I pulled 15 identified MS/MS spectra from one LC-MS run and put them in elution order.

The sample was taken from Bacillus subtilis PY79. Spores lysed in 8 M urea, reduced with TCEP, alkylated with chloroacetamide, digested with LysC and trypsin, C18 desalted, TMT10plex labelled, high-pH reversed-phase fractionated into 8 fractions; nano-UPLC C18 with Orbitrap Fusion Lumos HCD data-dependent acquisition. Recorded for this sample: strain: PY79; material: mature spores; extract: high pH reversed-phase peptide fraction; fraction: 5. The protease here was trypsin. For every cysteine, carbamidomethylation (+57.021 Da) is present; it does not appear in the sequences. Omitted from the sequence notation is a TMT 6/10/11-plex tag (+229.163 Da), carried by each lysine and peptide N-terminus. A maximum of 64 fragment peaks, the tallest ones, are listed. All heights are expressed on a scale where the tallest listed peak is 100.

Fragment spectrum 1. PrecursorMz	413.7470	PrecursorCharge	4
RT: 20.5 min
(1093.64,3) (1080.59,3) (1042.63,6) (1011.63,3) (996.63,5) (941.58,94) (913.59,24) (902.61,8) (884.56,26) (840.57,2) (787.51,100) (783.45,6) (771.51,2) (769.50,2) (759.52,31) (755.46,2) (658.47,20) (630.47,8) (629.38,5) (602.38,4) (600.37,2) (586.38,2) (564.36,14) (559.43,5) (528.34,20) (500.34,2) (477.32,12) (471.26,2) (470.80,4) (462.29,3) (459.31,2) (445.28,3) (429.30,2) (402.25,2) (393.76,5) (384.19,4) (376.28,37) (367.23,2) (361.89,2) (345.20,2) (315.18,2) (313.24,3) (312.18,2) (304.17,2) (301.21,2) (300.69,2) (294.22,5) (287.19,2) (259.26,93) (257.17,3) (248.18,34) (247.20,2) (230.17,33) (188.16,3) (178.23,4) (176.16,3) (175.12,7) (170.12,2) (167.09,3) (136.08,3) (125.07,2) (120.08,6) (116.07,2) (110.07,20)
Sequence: KAEPGM[Oxidation]STK - 99%
Precursor error: +0.3 ppm
Intensity explained: 58%
Bonds covered: 8 of 8
Source protein: Methionine aminopeptidase 2 (mapB, O34484)
Protein positions: 29-37
Measured neutral mass: 1650.959 Da
Order taken from the database: none
What each peak is: 230.17 whole tag, 294.22 b1++, 376.28 y1, 459.31 y2-H2O, 462.29 b5-H2O++, 477.32 y2, 559.43 a1, 564.36 y3, 630.47 a2, 658.47 b2, 759.52 a3, 769.50 b3-H2O, 787.51 b3, 884.56 b4, 913.59 a5, 941.58 b5

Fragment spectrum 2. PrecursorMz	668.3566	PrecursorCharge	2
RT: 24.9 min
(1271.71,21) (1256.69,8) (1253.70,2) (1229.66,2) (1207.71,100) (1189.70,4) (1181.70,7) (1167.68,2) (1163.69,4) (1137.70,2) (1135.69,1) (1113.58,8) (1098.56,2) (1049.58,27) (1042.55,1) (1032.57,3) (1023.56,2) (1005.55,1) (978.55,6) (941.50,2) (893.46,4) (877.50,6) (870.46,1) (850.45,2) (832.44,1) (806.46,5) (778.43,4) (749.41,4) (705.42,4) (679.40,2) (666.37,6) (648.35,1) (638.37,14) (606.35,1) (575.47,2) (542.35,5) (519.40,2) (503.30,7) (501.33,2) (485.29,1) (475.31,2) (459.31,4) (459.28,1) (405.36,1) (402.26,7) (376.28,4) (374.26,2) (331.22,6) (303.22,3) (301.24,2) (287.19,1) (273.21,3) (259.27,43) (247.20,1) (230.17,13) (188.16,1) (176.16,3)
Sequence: TATYM[Oxidation]M[Oxidation]K - 90%
Precursor error: +0.5 ppm
Intensity explained: 21%
Bonds covered: 5 of 6
Source protein: Spore coat protein F-like protein YhcQ (yhcQ, P54601)
Protein positions: 90-96
Measured neutral mass: 1334.699 Da
Order taken from the database: none
What each peak is: 230.17 whole tag, 303.22 a1, 331.22 b1, 374.26 a2, 376.28 y1, 402.26 b2, 459.31 y2-CH4SO, 475.31 a3, 485.29 b3-H2O, 503.30 b3, 606.35 y3-CH4SO, 638.37 a4, 648.35 b4-H2O, 666.37 b4, 749.41 b5-CH4SO, 870.46 y5-CH4SO, 941.50 y6-CH4SO

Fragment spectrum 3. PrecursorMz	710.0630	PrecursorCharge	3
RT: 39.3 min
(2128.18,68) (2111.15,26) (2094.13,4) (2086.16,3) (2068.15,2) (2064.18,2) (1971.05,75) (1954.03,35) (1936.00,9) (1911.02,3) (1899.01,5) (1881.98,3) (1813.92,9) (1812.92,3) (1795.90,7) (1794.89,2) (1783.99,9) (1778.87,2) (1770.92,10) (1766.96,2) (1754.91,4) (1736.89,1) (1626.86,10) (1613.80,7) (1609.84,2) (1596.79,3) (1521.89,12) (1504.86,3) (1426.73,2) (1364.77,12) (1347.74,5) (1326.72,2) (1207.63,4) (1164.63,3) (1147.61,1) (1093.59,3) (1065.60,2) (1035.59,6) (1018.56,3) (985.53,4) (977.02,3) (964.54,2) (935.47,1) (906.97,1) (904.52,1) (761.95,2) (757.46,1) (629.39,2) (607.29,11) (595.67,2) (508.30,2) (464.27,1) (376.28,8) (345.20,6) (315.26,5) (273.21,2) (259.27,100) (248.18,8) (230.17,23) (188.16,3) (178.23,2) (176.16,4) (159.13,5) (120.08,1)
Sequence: DFDKENFQNRK - 90%
Precursor error: -0.5 ppm
Intensity explained: 31%
Bonds covered: 6 of 10
Source protein: Peptidase T (pepT, P55179)
Protein positions: 284-294
Measured neutral mass: 2127.167 Da
Order taken from the database: F2-D3, F7-R10
What each peak is: 120.08 imm(F), 230.17 whole tag, 345.20 b1, 376.28 y1, 464.27 a2, 607.29 b3, 629.39 y3-NH3, 757.46 y4-NH3, 904.52 y5-NH3, 964.54 b4, 1018.56 y6-NH3, 1035.59 y6, 1065.60 a5, 1093.59 b5, 1147.61 y7-NH3, 1164.63 y7, 1207.63 b6, 1504.86 y8-NH3, 1521.89 y8, 1766.96 y10-NH3, 1783.99 y10, 2128.18 precursor

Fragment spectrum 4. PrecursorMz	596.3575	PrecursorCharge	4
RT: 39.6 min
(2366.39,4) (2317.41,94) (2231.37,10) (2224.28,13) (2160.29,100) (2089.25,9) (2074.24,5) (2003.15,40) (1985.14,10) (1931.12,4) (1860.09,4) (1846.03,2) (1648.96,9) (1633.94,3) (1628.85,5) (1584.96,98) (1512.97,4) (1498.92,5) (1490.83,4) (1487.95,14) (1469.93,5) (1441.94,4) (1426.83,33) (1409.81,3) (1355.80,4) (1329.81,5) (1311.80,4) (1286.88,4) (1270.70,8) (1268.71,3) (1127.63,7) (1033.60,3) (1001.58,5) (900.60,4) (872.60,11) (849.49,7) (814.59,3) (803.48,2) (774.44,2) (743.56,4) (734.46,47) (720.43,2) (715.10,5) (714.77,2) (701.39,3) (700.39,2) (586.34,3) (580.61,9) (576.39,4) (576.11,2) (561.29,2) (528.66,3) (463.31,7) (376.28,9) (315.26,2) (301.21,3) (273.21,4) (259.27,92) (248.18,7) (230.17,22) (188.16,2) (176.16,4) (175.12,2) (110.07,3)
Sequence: ALKEM[Oxidation]KEDGTLSK - 90%
Precursor error: -0.1 ppm
Intensity explained: 29%
Bonds covered: 7 of 12
Source protein: L-cystine-binding protein TcyA (tcyA, P42199)
Protein positions: 244-256
Measured neutral mass: 2381.401 Da
Order taken from the database: L2-E4, M5-E7, G9-T10
What each peak is: 230.17 whole tag, 273.21 a1, 301.21 b1, 376.28 y1, 463.31 y2, 576.39 y3, 734.46 y5, 743.56 a3, 849.49 y6, 872.60 a4, 900.60 b4, 1469.93 b7-CH4SO, 1584.96 b8-CH4SO, 1648.96 b8

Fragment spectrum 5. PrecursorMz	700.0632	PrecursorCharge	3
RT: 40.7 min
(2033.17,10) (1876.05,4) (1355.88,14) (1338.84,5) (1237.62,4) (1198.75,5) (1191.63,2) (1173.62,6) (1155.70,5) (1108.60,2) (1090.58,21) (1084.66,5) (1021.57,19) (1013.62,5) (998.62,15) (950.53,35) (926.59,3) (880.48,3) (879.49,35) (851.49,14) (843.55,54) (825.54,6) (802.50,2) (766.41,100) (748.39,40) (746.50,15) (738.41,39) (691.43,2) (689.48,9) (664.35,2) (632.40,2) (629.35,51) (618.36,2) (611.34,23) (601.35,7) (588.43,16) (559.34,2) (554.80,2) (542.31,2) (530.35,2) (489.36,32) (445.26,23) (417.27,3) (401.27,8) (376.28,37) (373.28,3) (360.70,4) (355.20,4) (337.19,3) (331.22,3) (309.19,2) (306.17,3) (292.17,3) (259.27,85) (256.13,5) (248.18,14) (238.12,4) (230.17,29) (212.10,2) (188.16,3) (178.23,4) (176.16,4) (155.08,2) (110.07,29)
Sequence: TNPSHIAASM[Oxidation]PGTVIK - 99%
Precursor error: +0.9 ppm
Intensity explained: 76%
Bonds covered: 15 of 15
Source protein: Pyruvate carboxylase (pyc, Q9KWU4)
Protein positions: 1075-1090
Measured neutral mass: 2097.168 Da
Order taken from the database: none
What each peak is: 110.07 imm(H), 155.08 internal PG, 212.10 internal NP, 230.17 whole tag, 238.12 internal PGT-H2O, 256.13 internal PGT, 331.22 b1, 355.20 internal PGTV, 376.28 y1, 417.27 a2, 445.26 b2, 489.36 y2, 542.31 b3, 554.80 b9++, 588.43 y3, 601.35 y10-H2O++, 611.34 b4-H2O, 629.35 b4, 689.48 y4, 738.41 a5, 746.50 y5, 748.39 b5-H2O, 766.41 b5, 825.54 y6-H2O, 843.55 y6, 851.49 a6, 879.49 b6, 926.59 y7-CH4SO, 950.53 b7, 1013.62 y8-CH4SO, 1021.57 b8, 1084.66 y9-CH4SO, 1090.58 b9-H2O, 1108.60 b9, 1155.70 y10-CH4SO, 1191.63 b10-CH4SO, 1237.62 b10-H2O

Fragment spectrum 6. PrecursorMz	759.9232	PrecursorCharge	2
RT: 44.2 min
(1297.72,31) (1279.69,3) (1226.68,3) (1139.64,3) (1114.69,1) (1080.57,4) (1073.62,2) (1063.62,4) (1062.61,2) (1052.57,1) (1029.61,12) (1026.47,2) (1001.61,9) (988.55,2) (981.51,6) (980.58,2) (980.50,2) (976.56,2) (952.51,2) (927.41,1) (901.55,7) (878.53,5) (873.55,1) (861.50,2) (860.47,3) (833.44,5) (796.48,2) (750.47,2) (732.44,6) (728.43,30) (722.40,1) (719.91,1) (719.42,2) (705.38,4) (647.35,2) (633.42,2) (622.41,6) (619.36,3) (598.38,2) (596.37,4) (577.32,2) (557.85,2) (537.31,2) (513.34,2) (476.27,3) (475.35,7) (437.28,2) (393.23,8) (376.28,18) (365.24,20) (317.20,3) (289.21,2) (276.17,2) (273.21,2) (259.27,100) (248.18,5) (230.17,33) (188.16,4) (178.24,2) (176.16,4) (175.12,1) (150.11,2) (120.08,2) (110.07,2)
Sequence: YM[Oxidation]TQQFVK - 99%
Precursor error: +0.0 ppm
Intensity explained: 29%
Bonds covered: 6 of 7
Source protein: Uncharacterized protein YqzE (yqzE, O32020)
Protein positions: 9-16
Measured neutral mass: 1517.832 Da
Order taken from the database: M2-T3
What each peak is: 120.08 imm(F), 230.17 whole tag, 365.24 a1, 376.28 y1, 393.23 b1, 475.35 y2, 476.27 b2-CH4SO, 577.32 b3-CH4SO, 622.41 y3, 705.38 b4-CH4SO, 750.47 y4, 833.44 b5-CH4SO, 861.50 y5-NH3, 878.53 y5, 1062.61 y7-CH4SO

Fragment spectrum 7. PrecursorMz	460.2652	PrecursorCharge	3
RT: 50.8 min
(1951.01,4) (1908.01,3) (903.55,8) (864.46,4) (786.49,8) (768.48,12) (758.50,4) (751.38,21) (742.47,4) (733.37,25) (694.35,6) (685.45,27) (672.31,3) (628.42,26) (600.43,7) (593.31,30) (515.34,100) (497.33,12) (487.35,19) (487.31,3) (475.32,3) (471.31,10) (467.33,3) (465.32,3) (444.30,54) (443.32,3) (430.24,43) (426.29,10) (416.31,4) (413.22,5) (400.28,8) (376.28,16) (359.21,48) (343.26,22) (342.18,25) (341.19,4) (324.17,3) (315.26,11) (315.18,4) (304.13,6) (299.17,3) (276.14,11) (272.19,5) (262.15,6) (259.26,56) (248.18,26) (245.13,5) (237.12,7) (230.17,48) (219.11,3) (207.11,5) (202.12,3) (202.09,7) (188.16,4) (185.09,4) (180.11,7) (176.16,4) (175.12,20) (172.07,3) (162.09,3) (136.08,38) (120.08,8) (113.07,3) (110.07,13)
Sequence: ITAIGTYAPSR - 90%
Precursor error: -5.9 ppm
Intensity explained: 73%
Bonds covered: 10 of 10
Source protein: Beta-ketoacyl-[acyl-carrier-protein] synthase III 2 (fabHB, O07600)
Protein positions: 6-16
Measured neutral mass: 1377.774 Da
Order taken from the database: none
What each peak is: 136.08 imm(Y), 175.12 y1, 180.11 y3++, 185.09 internal PS, 207.11 y4-NH3++, 230.17 whole tag, 245.13 y2-NH3, 262.15 y2, 315.26 a1, 341.19 y3-H2O, 342.18 y3-NH3, 343.26 b1, 359.21 y3, 413.22 y4-NH3, 416.31 a2, 426.29 b2-H2O, 430.24 y4, 444.30 b2, 487.35 a3, 497.33 b3-H2O, 515.34 b3, 593.31 y5, 600.43 a4, 628.42 b4, 685.45 b5, 694.35 y6, 733.37 y7-H2O, 751.38 y7, 758.50 a6, 768.48 b6-H2O, 786.49 b6, 864.46 y8

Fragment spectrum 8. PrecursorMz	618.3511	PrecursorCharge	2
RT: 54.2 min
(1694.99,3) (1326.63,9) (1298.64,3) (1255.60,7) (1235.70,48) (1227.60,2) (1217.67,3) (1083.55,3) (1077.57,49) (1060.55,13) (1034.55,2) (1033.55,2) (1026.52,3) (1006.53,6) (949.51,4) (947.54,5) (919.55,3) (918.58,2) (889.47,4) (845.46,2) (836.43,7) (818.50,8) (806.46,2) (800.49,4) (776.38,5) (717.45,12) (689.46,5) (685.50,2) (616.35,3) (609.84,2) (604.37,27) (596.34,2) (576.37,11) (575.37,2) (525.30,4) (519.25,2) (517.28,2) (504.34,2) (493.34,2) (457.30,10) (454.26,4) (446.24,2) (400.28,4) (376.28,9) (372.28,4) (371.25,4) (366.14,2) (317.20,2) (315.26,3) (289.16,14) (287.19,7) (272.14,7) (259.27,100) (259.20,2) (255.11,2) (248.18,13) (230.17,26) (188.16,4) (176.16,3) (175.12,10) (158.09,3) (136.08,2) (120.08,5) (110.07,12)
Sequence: GLGFITENR - 99%
Precursor error: +0.3 ppm
Intensity explained: 43%
Bonds covered: 8 of 8
Source protein: Ribose import ATP-binding protein RbsA (rbsA, P36947)
Protein positions: 327-335
Measured neutral mass: 1234.688 Da
Order taken from the database: none
What each peak is: 120.08 imm(F), 158.09 y1-NH3, 175.12 y1, 230.17 whole tag, 259.20 a1, 272.14 y2-NH3, 287.19 b1, 289.16 y2, 372.28 a2, 400.28 b2, 457.30 b3, 519.25 y4, 576.37 a4, 604.37 b4, 609.84 precursor-NH3++, 689.46 a5, 717.45 b5, 800.49 b6-H2O, 818.50 b6, 836.43 y7, 919.55 a7, 947.54 b7, 949.51 y8, 1235.70 precursor

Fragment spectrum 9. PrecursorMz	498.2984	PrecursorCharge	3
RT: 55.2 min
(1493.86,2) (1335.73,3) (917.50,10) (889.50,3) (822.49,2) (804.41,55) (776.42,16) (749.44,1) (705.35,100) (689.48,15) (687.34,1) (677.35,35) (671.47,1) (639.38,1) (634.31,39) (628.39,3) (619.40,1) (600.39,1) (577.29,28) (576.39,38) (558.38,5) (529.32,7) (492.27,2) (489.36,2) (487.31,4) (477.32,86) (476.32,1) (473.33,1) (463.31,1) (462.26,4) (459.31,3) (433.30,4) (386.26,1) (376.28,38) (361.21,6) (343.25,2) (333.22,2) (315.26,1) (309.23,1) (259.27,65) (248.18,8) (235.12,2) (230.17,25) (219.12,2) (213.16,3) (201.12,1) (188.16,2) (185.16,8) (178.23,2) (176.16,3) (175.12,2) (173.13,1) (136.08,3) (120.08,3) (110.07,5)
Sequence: MTDGAVLVTK - 99%
Precursor error: -0.2 ppm
Intensity explained: 79%
Bonds covered: 9 of 9
Source protein: Pyruvate kinase (pyk, P80885)
Protein positions: 504-513
Measured neutral mass: 1491.873 Da
Order taken from the database: none
What each peak is: 173.13 internal VT-CO, 185.16 internal VL-CO, 201.12 internal VT, 213.16 internal VL, 230.17 whole tag, 333.22 a1, 361.21 b1, 376.28 y1, 386.26 y5-NH3++, 459.31 y2-H2O, 462.26 b2, 477.32 y2, 558.38 y3-H2O, 576.39 y3, 577.29 b3, 634.31 b4, 671.47 y4-H2O, 677.35 a5, 687.34 b5-H2O, 689.48 y4, 705.35 b5, 776.42 a6, 804.41 b6, 889.50 a7, 917.50 b7

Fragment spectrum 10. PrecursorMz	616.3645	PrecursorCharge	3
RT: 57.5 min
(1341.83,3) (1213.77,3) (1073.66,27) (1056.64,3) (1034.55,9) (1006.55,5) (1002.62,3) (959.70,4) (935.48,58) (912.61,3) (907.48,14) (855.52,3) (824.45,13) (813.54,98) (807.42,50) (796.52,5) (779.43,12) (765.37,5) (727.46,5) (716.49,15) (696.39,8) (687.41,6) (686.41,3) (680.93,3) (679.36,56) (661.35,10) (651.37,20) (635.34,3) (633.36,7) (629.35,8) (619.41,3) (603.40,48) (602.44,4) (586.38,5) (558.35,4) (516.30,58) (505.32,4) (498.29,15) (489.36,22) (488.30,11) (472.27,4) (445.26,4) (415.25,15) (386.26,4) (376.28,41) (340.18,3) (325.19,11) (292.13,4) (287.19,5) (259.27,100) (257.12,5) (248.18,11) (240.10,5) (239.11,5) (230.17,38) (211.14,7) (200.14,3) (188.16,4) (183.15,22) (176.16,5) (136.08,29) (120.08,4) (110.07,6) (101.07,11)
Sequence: GQTYQQVPINLK - 99%
Precursor error: -0.1 ppm
Intensity explained: 72%
Bonds covered: 11 of 11
Source protein: Putative phage-related protein YobO (yobO, O34433)
Protein positions: 516-527
Measured neutral mass: 1846.072 Da
Order taken from the database: none
What each peak is: 101.07 imm(Q), 136.08 imm(Y), 183.15 internal PI-CO, 211.14 internal PI, 230.17 whole tag, 257.12 internal QQ, 287.19 b1, 292.13 internal YQ, 325.19 internal QVP, 376.28 y1, 415.25 b2, 488.30 a3, 489.36 y2, 498.29 b3-H2O, 516.30 b3, 586.38 y3-NH3, 603.40 y3, 651.37 a4, 661.35 b4-H2O, 679.36 b4, 716.49 y4, 779.43 a5, 796.52 y5-NH3, 807.42 b5, 813.54 y5, 907.48 a6, 912.61 y6, 935.48 b6, 1006.55 a7, 1034.55 b7

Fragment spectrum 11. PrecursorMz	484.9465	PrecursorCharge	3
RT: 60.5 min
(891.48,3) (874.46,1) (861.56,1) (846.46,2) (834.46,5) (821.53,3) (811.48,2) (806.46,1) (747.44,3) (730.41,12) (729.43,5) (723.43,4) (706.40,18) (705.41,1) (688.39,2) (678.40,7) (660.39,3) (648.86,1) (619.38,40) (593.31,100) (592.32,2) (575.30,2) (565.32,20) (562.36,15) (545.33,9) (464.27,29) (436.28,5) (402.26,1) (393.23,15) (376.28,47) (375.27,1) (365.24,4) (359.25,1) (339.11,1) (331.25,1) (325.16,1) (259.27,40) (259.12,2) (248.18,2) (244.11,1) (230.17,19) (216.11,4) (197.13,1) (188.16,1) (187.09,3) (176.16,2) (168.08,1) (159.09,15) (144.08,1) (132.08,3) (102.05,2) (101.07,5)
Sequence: YAELQGWK - 99%
Precursor error: -0.1 ppm
Intensity explained: 83%
Bonds covered: 7 of 7
Source protein: Peptide chain release factor 1 (prfA, P45872)
Protein positions: 137-144
Measured neutral mass: 1451.818 Da
Order taken from the database: none
What each peak is: 101.07 imm(Q), 102.05 imm(E), 159.09 imm(W), 216.11 internal GW-CO, 230.17 whole tag, 244.11 internal GW, 359.25 y1-NH3, 365.24 a1, 376.28 y1, 393.23 b1, 436.28 a2, 464.27 b2, 545.33 y2-NH3, 562.36 y2, 565.32 a3, 575.30 b3-H2O, 593.31 b3, 619.38 y3, 678.40 a4, 688.39 b4-H2O, 706.40 b4, 729.43 y4-H2O, 730.41 y4-NH3, 747.44 y4, 806.46 a5, 834.46 b5, 874.46 b6-NH3, 891.48 b6

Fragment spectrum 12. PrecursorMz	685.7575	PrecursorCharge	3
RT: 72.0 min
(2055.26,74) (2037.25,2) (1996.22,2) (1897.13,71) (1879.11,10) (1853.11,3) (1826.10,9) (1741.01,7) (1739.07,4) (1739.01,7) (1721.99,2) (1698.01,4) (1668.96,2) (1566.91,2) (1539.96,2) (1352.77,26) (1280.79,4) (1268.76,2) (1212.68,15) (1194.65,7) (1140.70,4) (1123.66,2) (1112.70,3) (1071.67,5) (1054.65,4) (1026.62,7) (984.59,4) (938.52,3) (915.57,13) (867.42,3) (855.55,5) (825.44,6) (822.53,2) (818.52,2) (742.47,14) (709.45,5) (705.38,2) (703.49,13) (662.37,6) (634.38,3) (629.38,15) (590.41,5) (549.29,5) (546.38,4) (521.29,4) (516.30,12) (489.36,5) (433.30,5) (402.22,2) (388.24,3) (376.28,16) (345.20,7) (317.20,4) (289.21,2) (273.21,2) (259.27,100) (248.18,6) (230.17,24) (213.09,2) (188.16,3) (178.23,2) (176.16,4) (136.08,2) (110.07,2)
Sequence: SAQLLIERPDLTIK - 99%
Precursor error: +0.1 ppm
Intensity explained: 44%
Bonds covered: 13 of 13
Source protein: Porphobilinogen deaminase (hemC, P16616)
Protein positions: 132-145
Measured neutral mass: 2054.251 Da
Order taken from the database: none
What each peak is: 230.17 whole tag, 289.21 a1, 317.20 b1, 376.28 y1, 388.24 b2, 489.36 y2, 516.30 b3, 590.41 y3, 629.38 b4, 703.49 y4, 742.47 b5, 818.52 y5, 855.55 b6, 915.57 y6, 984.59 b7, 1054.65 y7-NH3, 1071.67 y7, 1112.70 a8, 1123.66 b8-NH3, 1140.70 b8, 1352.77 b10, 1539.96 y11, 1566.91 b12, 1739.07 y13, 2055.26 precursor

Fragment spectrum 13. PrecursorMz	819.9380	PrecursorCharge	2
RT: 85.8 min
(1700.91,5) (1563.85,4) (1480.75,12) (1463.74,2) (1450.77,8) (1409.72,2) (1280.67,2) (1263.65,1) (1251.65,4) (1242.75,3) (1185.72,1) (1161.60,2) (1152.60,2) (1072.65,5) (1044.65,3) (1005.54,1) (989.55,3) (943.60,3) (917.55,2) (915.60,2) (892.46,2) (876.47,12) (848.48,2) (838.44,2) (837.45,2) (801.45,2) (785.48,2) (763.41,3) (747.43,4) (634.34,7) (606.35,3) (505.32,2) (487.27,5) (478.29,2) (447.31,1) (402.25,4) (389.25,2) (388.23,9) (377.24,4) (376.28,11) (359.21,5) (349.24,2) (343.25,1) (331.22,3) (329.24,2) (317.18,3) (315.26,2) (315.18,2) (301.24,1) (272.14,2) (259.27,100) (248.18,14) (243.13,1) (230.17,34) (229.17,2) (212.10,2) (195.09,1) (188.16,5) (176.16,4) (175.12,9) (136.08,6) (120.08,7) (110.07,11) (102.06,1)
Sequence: EQFIEIFDVNR - 99%
Precursor error: -0.1 ppm
Intensity explained: 33%
Bonds covered: 8 of 10
Source protein: Glutamate--tRNA ligase (gltX, P22250)
Protein positions: 298-308
Measured neutral mass: 1637.861 Da
Order taken from the database: F7-D8, V9-N10
What each peak is: 102.06 imm(E), 120.08 imm(F), 175.12 y1, 230.17 whole tag, 272.14 y2-NH3, 331.22 a1, 359.21 b1, 388.23 y3, 487.27 b2, 606.35 a3, 634.34 b3, 747.43 b4, 763.41 y6, 848.48 a5, 876.47 b5, 892.46 y7, 989.55 b6, 1005.54 y8, 1152.60 y9, 1251.65 b8, 1263.65 y10-NH3, 1280.67 y10

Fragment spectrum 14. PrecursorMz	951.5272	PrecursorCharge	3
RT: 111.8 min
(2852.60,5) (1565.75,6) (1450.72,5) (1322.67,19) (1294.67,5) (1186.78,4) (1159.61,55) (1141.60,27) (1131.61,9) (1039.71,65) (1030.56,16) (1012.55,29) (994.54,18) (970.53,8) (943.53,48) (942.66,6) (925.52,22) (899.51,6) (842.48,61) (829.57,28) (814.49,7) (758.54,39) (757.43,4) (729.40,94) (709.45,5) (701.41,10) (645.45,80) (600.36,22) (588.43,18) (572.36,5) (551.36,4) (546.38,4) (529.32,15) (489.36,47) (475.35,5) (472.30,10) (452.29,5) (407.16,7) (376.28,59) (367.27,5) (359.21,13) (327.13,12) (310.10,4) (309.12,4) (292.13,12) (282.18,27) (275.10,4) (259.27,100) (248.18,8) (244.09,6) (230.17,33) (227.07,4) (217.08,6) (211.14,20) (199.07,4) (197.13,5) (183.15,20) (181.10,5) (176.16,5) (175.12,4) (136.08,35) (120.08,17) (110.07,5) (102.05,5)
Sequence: ELGAELTSEYQDTFPLAIGVLK - 99%
Precursor error: -0.9 ppm
Intensity explained: 82%
Bonds covered: 21 of 21
Source protein: Hypoxanthine-guanine phosphoribosyltransferase (hprT, P37472)
Protein positions: 22-43
Measured neutral mass: 2851.560 Da
Order taken from the database: none
What each peak is: 102.05 imm(E), 120.08 imm(F), 136.08 imm(Y), 183.15 internal PL-CO, 199.07 internal SE-H2O, 211.14 internal PL, 217.08 internal SE, 230.17 whole tag, 244.09 internal QD, 282.18 internal PLA, 292.13 internal YQ, 359.21 b1, 376.28 y1, 407.16 internal YQD, 452.29 internal PLAIG, 472.30 b2, 489.36 y2, 529.32 b3, 551.36 internal PLAIGV, 572.36 a4, 588.43 y3, 600.36 b4, 645.45 y4, 701.41 a5, 729.40 b5, 758.54 y5, 814.49 a6, 829.57 y6, 842.48 b6, 925.52 b7-H2O, 942.66 y7, 943.53 b7, 1012.55 b8-H2O, 1030.56 b8, 1039.71 y8, 1131.61 a9, 1141.60 b9-H2O, 1159.61 b9, 1186.78 y9, 1294.67 a10, 1322.67 b10, 1450.72 b11, 1565.75 b12

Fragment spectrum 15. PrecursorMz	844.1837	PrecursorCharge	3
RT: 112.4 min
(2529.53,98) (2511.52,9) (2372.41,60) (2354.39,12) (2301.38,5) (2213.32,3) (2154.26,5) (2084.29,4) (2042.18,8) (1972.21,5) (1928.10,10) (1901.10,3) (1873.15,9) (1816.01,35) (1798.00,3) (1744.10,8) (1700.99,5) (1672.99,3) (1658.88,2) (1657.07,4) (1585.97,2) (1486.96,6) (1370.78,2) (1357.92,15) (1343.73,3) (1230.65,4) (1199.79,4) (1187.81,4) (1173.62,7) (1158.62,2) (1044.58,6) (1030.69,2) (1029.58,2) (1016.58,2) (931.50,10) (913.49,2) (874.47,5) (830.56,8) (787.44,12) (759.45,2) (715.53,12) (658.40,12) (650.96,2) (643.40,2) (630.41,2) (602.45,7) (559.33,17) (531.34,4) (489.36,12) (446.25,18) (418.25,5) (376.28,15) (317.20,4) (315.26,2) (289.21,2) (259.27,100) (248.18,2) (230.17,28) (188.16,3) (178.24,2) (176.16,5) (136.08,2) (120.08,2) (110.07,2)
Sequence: SELVESGIEGLKDIILK - 99%
Precursor error: +2.2 ppm
Intensity explained: 47%
Bonds covered: 16 of 16
Source protein: Uncharacterized protein YbcI (ybcI, O34380)
Protein positions: 70-86
Measured neutral mass: 2529.529 Da
Order taken from the database: none
What each peak is: 230.17 whole tag, 289.21 a1, 317.20 b1, 376.28 y1, 418.25 a2, 446.25 b2, 489.36 y2, 531.34 a3, 559.33 b3, 602.45 y3, 630.41 a4, 643.40 internal GLKD, 650.96 y7++, 658.40 b4, 715.53 y4, 759.45 a5, 787.44 b5, 830.56 y5, 874.47 b6, 913.49 b7-H2O, 931.50 b7, 1016.58 a8, 1044.58 b8, 1173.62 b9, 1187.81 y6, 1230.65 b10, 1343.73 b11, 1357.92 y8, 1486.96 y9, 1657.07 y11, 1672.99 a12, 1700.99 b12, 1744.10 y12, 1798.00 b13-H2O, 1816.01 b13, 1873.15 y13, 1972.21 y14, 2042.18 b15